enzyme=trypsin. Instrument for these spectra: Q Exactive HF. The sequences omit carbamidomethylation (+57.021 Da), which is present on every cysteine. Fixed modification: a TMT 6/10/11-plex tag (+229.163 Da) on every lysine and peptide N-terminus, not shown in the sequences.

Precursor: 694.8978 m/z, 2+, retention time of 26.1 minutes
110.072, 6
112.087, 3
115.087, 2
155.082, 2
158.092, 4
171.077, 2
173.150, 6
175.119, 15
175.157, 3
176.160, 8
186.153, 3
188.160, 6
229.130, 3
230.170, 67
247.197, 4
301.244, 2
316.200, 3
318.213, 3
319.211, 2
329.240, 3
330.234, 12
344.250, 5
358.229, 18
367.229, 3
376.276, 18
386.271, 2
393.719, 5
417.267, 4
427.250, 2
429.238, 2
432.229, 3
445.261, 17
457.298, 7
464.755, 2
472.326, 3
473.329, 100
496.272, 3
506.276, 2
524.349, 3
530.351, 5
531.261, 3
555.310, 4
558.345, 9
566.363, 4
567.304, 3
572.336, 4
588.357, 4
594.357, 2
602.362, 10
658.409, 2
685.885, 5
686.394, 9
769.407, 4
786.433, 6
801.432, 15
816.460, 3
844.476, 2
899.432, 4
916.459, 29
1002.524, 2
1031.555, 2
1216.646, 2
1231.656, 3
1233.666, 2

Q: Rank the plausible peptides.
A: QSLQDDPK
Chance of being right: 0.99

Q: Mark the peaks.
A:
  230.17 cleaved tag
  330.23 a1
  358.23 b1
  376.28 y1
  417.27 a2
  427.25 b2-H2O
  445.26 b2
  473.33 y2
  530.35 a3
  558.35 b3
  588.36 y3
  685.89 precursor-H2O++
  801.43 b5
  899.43 b6-NH3
  916.46 b6
  1031.56 y7

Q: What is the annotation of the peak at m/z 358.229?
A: m/z: 358.229 | Ion: b1 | Description: the first residue (Q), charge 1+

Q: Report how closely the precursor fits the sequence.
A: The computed m/z is 694.8929; the error is therefore +7.0 ppm.